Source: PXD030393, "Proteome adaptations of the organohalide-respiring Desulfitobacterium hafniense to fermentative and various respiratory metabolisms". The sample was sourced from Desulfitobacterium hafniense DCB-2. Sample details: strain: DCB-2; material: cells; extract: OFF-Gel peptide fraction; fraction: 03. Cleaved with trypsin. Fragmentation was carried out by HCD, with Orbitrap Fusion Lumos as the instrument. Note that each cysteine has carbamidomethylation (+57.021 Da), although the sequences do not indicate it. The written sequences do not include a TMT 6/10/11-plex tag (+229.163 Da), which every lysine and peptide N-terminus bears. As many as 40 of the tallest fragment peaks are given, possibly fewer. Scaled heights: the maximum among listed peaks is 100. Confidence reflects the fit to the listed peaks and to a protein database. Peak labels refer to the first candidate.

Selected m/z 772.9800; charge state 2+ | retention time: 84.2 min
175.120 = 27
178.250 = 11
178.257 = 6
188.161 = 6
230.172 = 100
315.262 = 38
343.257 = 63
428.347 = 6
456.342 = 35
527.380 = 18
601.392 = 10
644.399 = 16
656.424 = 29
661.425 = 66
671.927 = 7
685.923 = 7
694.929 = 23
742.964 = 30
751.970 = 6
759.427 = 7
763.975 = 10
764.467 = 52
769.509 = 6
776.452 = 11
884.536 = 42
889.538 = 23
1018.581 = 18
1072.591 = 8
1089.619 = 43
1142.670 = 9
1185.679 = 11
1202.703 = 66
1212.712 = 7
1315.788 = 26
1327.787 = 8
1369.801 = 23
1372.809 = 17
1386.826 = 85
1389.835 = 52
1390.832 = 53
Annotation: y1 (175.120), y3 (661.425), y4 (776.452), y5 (889.538), y6 (1018.581), y7 (1089.619), y8 (1202.703), b1 (343.257), b2 (456.342), b3 (527.380), b4 (656.424), b5 (769.509), b6 (884.536), b8^2 (685.923), y3-NH3 (644.399), y4-NH3 (759.427), y7-NH3 (1072.591), y8-NH3 (1185.679), a1 (315.262), a2 (428.347), parent-H2O^2 (763.975), parent-NH3^2 (764.467), whole tag (230.172)
Candidates, best first:
- LLAEIDKER | 0.99
Modifications: only the fixed ones; Monoisotopic mass: 1543.9339 Da; Mass error: +7.4 ppm; Intensity explained: 65%; Backbone bonds with an ion: 7 of 8; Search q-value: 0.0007; Protein: Methylenetetrahydrofolate reductase (Dhaf_0077, B8FY41); Position in protein: 252-260; Organism: Desulfitobacterium hafniense; Precursor neutral mass: 1543.945 Da; Order not shown by the fragments: K7-E8